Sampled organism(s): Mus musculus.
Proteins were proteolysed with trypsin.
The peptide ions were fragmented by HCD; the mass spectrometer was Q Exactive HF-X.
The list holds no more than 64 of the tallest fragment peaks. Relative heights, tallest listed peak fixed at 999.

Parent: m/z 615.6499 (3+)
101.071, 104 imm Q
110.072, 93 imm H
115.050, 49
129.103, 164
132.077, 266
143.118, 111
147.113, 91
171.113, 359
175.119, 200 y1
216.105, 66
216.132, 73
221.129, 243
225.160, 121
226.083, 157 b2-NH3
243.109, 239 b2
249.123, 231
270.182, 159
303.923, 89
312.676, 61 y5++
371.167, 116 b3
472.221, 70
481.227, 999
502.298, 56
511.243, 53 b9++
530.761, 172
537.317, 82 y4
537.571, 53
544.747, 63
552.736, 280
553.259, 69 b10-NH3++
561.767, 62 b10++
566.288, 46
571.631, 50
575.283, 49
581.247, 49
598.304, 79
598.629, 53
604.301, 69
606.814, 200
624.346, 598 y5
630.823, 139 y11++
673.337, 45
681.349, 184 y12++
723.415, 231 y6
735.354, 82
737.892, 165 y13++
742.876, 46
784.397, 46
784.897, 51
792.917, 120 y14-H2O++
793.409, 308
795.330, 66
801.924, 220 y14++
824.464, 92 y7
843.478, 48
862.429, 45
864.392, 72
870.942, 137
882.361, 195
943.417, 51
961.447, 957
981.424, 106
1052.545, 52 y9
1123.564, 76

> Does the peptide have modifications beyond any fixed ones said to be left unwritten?
No, none.

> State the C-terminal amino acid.
Arginine, i.e. R.

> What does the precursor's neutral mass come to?
By the relation M = (m/z − 1.00728) × 3, M is 1843.928 Da.

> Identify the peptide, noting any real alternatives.
#1 NQQITHANNTVSSFKR (confident, 99%)

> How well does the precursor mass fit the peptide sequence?
The calculated m/z is 615.6502, so the error is -0.6 ppm.